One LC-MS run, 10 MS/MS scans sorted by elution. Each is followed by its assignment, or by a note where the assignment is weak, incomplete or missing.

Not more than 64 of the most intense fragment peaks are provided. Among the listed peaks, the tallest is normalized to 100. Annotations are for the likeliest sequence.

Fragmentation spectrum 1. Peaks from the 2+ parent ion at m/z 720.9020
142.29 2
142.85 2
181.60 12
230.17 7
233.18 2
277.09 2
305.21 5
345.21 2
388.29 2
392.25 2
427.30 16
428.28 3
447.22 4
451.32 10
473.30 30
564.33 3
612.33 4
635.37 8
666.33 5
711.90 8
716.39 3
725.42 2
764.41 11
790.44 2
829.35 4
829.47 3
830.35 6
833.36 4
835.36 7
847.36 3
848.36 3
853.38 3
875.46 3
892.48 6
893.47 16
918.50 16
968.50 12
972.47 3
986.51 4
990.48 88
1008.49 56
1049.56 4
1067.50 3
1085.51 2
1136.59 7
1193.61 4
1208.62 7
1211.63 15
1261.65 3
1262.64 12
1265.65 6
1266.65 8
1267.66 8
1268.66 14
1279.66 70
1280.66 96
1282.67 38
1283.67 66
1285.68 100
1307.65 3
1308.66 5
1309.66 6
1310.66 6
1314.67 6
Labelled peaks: 451.32 = y1+ +K(tmtpro) | 716.39 = y4+ +AGD(na) | 829.47 = y5+ +L | 1049.56 = y7+ +GY | 392.25 = b1+ +(tmtpro)-S | 612.33 = b3+ +GY | 725.42 = b4+ +L | 990.48 = b7+ +AGD(na) | 972.47 = b7-H2O+ | 711.90 = parent-H2O++ | 305.21 = cleaved tag
Rank 1: (tmtpro)-SGYLAGDK(tmtpro) and a sodium ion in place of a proton (+21.982 Da), position not fixed by the fragments
Match probability: 25%
Next best: none

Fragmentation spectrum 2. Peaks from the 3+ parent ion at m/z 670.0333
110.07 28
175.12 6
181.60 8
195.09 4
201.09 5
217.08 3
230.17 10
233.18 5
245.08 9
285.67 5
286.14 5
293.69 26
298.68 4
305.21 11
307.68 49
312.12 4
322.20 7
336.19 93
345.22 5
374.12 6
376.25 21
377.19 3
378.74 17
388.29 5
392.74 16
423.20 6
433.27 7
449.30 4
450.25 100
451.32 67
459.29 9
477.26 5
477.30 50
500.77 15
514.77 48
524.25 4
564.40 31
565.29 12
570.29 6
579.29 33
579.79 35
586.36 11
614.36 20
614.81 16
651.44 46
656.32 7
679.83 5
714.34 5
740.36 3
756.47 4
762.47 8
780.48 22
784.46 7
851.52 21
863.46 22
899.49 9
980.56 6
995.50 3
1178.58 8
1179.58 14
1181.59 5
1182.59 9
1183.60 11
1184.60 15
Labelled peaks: 451.32 = y1+ +K(tmtpro) | 564.40 = y2+ +L | 651.44 = y3+ +S | 780.48 = y4+ +E | 851.52 = y5+ +A | 980.56 = y6+ +E | 376.25 = b1+ +(tmtpro)-A | 477.30 = b2+ +T | 614.36 = b3+ +H | 307.68 = b3++ | 336.19 = b4++ +G | 784.46 = b5+ +L | 392.74 = b5++ | 899.49 = b6+ +D | 450.25 = b6++ | 514.77 = b7++ +E | 579.29 = b8++ +E | 614.81 = b9++ +A | 762.47 = y4-H2O+ | 459.29 = b2-H2O+ | 298.68 = b3-H2O++ | 570.29 = b8-H2O++ | 449.30 = a2+ | 586.36 = a3+ | 756.47 = a5+ | 195.09 = int. HG | 201.09 = int. EA | 217.08 = int. ES | 245.08 = int. DE | 286.14 = int. GLD | 374.12 = int. DEE | 423.20 = int. HGLD | 110.07 = immonium H | 305.21 = cleaved tag | 579.79 = b8++ 13C
Rank 1: (tmtpro)-ATHGLDEEAESLK(tmtpro)
Match probability: 99%
Next best: none

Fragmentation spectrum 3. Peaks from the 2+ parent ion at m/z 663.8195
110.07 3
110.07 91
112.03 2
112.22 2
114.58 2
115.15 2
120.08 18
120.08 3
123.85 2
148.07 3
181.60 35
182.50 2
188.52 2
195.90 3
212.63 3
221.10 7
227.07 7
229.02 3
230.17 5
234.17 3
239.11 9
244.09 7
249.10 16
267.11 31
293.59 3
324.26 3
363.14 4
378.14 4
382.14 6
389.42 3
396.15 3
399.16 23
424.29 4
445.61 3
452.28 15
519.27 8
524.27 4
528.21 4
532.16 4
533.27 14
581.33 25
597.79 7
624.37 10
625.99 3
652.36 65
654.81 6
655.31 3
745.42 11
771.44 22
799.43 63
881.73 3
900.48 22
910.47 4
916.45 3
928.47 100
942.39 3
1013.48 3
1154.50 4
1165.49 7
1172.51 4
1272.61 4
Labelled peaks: 399.16 = y3+ +HEN | 528.21 = y4+ +E | 452.28 = b1+ +(tmtpro)-F | 581.33 = b2+ +E | 652.36 = b3+ +A | 799.43 = b4+ +F | 928.47 = b5+ +E | 533.27 = b6++ +H | 597.79 = b7++ +E | 244.09 = y2-H2O+ | 382.14 = y3-NH3+ | 910.47 = b5-H2O+ | 524.27 = b6-H2O++ | 424.29 = a1+ | 624.37 = a3+ | 771.44 = a4+ | 900.48 = a5+ | 654.81 = parent-H2O++ | 655.31 = parent-NH3++ | 239.11 = int. EH-CO | 249.10 = int. EH-H2O | 267.11 = int. EH | 378.14 = int. EHE-H2O | 396.15 = int. EHE | 110.07 = immonium H | 120.08 = immonium F
Rank 1: (tmtpro)-FEAFEHEN
Match probability: 99%
Next best: none

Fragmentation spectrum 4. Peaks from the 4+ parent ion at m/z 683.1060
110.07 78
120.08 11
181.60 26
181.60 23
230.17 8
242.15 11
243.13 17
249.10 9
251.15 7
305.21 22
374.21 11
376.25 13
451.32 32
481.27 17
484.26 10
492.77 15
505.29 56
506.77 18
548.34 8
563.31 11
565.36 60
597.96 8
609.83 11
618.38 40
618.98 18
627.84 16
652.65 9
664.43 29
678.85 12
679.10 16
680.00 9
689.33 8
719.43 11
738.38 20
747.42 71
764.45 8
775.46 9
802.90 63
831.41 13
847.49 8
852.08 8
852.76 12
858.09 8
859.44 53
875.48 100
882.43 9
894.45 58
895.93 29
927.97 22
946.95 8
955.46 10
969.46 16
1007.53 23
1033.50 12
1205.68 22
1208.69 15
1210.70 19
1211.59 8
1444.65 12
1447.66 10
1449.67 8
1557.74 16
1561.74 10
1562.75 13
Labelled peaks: 451.32 = y1+ +K(tmtpro) | 565.36 = y2+ +N | 664.43 = y3+ +V | 609.83 = y7++ | 738.38 = y9++ +QE | 802.90 = y10++ +E | 859.44 = y11++ +L | 927.97 = y12++ +H | 618.98 = y12+++ | 376.25 = b1+ +(tmtpro)-A | 505.29 = b2+ +E | 618.38 = b3+ +L | 747.42 = b4+ +E | 875.48 = b5+ +Q | 506.77 = b6++ +H | 563.31 = b7++ +L | 627.84 = b8++ +E | 895.93 = b12++ | 969.46 = b13++ +F | 1033.50 = b14++ +Q | 548.34 = y2-NH3+ | 775.46 = y4-NH3+ | 719.43 = a4+ | 847.49 = a5+ | 678.85 = parent-NH3++++ | 243.13 = int. EL | 251.15 = int. HL | 110.07 = immonium H | 120.08 = immonium F | 305.21 = cleaved tag | 679.10 = parent-NH3++++ 13C
Rank 1: (tmtpro)-AELEQHLEQEQEFQVNK(tmtpro) + a sodium ion in place of a proton (+21.982 Da) (site open)
Match probability: 90%
Next best: none

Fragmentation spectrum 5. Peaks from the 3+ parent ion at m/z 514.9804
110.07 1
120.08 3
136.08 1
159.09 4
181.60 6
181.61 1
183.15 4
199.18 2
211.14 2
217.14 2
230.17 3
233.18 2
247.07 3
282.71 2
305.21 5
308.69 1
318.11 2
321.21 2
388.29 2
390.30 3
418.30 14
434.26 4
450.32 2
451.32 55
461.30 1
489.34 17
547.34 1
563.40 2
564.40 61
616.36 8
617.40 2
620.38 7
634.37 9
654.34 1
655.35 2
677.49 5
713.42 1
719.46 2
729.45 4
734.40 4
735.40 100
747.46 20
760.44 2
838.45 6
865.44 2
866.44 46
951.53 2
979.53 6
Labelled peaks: 451.32 = y1+ +K(tmtpro) | 564.40 = y2+ +L | 282.71 = y2++ | 677.49 = y3+ +I | 418.30 = b1+ +(tmtpro)-I | 489.34 = b2+ +A | 620.38 = b3+ +M | 735.40 = b4+ +D | 866.44 = b5+ +M | 979.53 = b6+ +I | 390.30 = a1+ | 838.45 = a5+ | 951.53 = a6+ | 247.07 = int. MD | 318.11 = int. AMD | 305.21 = cleaved tag
Rank 1: (tmtpro)-IAMDMILK(tmtpro)
Match probability: 99%
Next best: none

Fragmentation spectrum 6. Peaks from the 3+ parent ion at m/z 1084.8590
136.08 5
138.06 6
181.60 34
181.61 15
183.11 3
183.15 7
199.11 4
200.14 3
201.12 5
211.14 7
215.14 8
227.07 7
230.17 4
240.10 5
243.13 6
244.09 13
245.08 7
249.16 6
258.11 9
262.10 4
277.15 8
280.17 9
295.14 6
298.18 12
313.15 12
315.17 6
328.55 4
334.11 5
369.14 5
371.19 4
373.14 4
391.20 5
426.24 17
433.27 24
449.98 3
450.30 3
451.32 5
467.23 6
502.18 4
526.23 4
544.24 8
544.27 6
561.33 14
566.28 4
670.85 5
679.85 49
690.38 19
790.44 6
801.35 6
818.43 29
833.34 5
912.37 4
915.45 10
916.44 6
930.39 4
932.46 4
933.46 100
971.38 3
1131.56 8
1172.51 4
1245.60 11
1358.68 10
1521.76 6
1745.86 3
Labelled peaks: 262.10 = y2+ +EN | 433.27 = b1+ +(tmtpro)-Q | 561.33 = b2+ +Q | 690.38 = b3+ +E | 818.43 = b4+ +Q | 933.46 = b5+ +D | 1131.56 = b7+ +PT | 1245.60 = b8+ +N | 1358.68 = b9+ +L | 1521.76 = b10+ +Y | 244.09 = y2-H2O+ | 245.08 = y2-NH3+ | 915.45 = b5-H2O+ | 916.44 = b5-NH3+ | 790.44 = a4+ | 183.11 = int. IS-H2O | 183.15 = int. LP-CO | 199.11 = int. PT | 201.12 = int. IS | 211.14 = int. LP | 215.14 = int. EL-CO | 240.10 = int. QE-H2O | 243.13 = int. EL | 249.16 = int. LY-CO | 258.11 = int. QE | 277.15 = int. LY | 280.17 = int. PLS-H2O | 295.14 = int. PTN-H2O | 298.18 = int. PLS | 313.15 = int. PTN | 315.17 = int. ISN | 334.11 = int. SMD | 371.19 = int. QEL | 373.14 = int. EQD | 391.20 = int. NLY | 426.24 = int. PTNL | 502.18 = int. DEQE | 544.24 = int. PLSMD | 136.08 = immonium Y
Rank 1: (tmtpro)-QQEQDPTNLYISNLPLSMDEQELEN
Match probability: 65%
Next best: (tmtpro)-QQEQDPTNLYISNLPISMDEQELEN (prob. 25%)
Mass alone cannot separate the I and L versions.

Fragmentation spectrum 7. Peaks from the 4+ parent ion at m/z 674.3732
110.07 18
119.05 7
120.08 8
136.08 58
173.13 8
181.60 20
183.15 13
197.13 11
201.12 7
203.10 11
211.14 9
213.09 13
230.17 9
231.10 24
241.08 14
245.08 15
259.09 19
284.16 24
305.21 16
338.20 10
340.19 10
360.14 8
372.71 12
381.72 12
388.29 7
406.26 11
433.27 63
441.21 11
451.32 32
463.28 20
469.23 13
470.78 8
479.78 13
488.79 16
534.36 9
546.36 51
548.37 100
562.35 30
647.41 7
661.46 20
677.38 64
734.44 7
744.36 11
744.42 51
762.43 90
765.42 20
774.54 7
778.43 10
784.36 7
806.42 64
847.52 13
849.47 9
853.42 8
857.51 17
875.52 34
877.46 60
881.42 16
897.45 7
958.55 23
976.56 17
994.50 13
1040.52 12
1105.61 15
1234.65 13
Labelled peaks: 451.32 = y1+ +K(tmtpro) | 548.37 = y2+ +P | 661.46 = y3+ +L | 774.54 = y4+ +L | 406.26 = b1+ +(tmtpro)-T | 463.28 = b2+ +G | 562.35 = b3+ +V | 677.38 = b4+ +D | 806.42 = b5+ +E | 877.46 = b6+ +A | 1040.52 = b7+ +Y | 534.36 = a3+ | 778.43 = a5+ | 849.47 = a6+ | 340.19 = int. PLE | 469.23 = int. PLEE | 744.36 = int. PLEEFQ | 110.07 = immonium H | 120.08 = immonium F | 136.08 = immonium Y | 305.21 = cleaved tag
Rank 1: (tmtpro)-TGVDEAYPLEEFQHLLPK(tmtpro)
Match probability: 99%
Next best: none

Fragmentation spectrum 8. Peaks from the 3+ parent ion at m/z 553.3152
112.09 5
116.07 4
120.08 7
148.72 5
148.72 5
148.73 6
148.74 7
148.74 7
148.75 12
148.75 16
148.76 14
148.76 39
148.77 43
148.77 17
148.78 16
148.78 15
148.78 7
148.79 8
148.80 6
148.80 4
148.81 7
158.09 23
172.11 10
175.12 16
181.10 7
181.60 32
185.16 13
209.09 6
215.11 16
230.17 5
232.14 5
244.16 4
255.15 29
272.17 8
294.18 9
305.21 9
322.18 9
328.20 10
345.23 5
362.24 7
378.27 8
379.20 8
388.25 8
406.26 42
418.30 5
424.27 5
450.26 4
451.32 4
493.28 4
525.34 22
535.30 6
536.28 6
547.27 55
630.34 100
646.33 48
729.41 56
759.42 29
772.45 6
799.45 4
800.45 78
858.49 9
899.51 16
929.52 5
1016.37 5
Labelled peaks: 175.12 = y1+ +R | 272.17 = y2+ +P | 547.27 = y5+ +GSM | 646.33 = y6+ +V | 759.42 = y7+ +L | 858.49 = y8+ +V | 929.52 = y9+ +A | 630.34 = b3+ +(tmtpro)-D(-h2o)LD | 729.41 = b4+ +V | 800.45 = b5+ +A | 899.51 = b6+ +V | 158.09 = y1-NH3+ | 255.15 = y2-NH3+ | 772.45 = a5+ | 112.09 = immonium R-NH3 | 305.21 = cleaved tag
Rank 1: (tmtpro)-D(-h2o)LDVAVLVGSMPR
Match probability: 45%
Next best: (tmtpro)-DLD(-h2o)VAVLVGSMPR (prob. 45%)
The site of the modification is ambiguous.

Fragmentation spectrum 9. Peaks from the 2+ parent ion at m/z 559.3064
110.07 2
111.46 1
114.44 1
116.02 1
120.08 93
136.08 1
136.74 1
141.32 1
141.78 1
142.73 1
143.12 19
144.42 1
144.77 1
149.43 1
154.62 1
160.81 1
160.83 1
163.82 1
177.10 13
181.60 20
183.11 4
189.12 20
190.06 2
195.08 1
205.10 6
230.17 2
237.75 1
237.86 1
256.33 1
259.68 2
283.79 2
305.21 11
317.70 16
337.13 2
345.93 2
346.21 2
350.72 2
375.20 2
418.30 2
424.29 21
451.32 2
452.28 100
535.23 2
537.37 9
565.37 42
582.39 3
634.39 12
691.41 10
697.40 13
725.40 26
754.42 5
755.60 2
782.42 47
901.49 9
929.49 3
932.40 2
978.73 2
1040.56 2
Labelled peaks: 189.12 = y2+ +GL | 452.28 = b1+ +(tmtpro)-F | 565.37 = b2+ +L | 725.40 = b3+ +C(cam) | 782.42 = b4+ +G | 929.49 = b5+ +F | 375.20 = y4-H2O+ | 424.29 = a1+ | 537.37 = a2+ | 697.40 = a3+ | 754.42 = a4+ | 901.49 = a5+ | 177.10 = int. GF-CO | 205.10 = int. GF | 120.08 = immonium F | 305.21 = cleaved tag
Rank 1: (tmtpro)-FLC(cam)GFGL
Match probability: 85%
Next best: none

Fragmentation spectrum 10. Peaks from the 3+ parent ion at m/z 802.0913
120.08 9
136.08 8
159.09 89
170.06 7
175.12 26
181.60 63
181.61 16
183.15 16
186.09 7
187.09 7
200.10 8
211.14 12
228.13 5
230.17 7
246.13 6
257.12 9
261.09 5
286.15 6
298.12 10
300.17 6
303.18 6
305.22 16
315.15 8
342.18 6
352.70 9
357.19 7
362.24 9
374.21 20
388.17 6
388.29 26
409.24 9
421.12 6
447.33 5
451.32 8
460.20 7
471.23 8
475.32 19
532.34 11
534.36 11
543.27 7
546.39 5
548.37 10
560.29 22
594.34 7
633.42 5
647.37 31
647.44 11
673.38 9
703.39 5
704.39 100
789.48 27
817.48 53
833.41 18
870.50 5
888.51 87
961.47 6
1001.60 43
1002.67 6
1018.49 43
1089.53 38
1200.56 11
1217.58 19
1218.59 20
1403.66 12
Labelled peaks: 175.12 = y1+ +R | 303.18 = y2+ +Q | 374.21 = y3+ +A | 560.29 = y4+ +W | 673.38 = y5+ +L | 833.41 = y6+ +C(cam) | 961.47 = y7+ +Q | 1018.49 = y8+ +G | 1089.53 = y9+ +A | 1217.58 = y10+ +Q | 1403.66 = y11+ +W | 362.24 = b1+ +(tmtpro)-G | 475.32 = b2+ +L | 532.34 = b3+ +G | 647.37 = b4+ +N(deam) | 704.39 = b5+ +G | 817.48 = b6+ +L | 888.51 = b7+ +A | 1001.60 = b8+ +L | 286.15 = y2-NH3+ | 357.19 = y3-NH3+ | 543.27 = y4-NH3+ | 1200.56 = y10-NH3+ | 870.50 = b7-H2O+ | 447.33 = a2+ | 789.48 = a6+ | 186.09 = int. GQ | 200.10 = int. QA | 257.12 = int. QAG | 300.17 = int. LW | 315.15 = int. WQ | 460.20 = int. C(cam)LW | 159.09 = immonium W | 305.22 = cleaved tag | 1218.59 = y10+ 13C
Rank 1: (tmtpro)-GLGN(deam)GLALWQAGQC(cam)LWAQR
Match probability: 99%
Next best: none

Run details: Taxonomy: Mus musculus. The study develops a luminescence-based high-throughput assay for GLUT4 translocation and identifies a small-molecule insulin sensitizer that acts through Unc119 proteins, independently of PPAR. Proteomics samples were TMTpro 16-plex labelled, pooled and fractionated, so each run holds a mix of conditions. Reduction, alkylation, SP3 cleanup, trypsin/Lys-C digestion, TMTpro-16plex labelling, pooling, basic pH reverse-phase fractionation (24 fractions, 12 analysed), stage-tip desalting, LC-MS/MS on Orbitrap Eclipse. Protease used: trypsin. Spectra from Orbitrap Eclipse, fragmentation method HCD.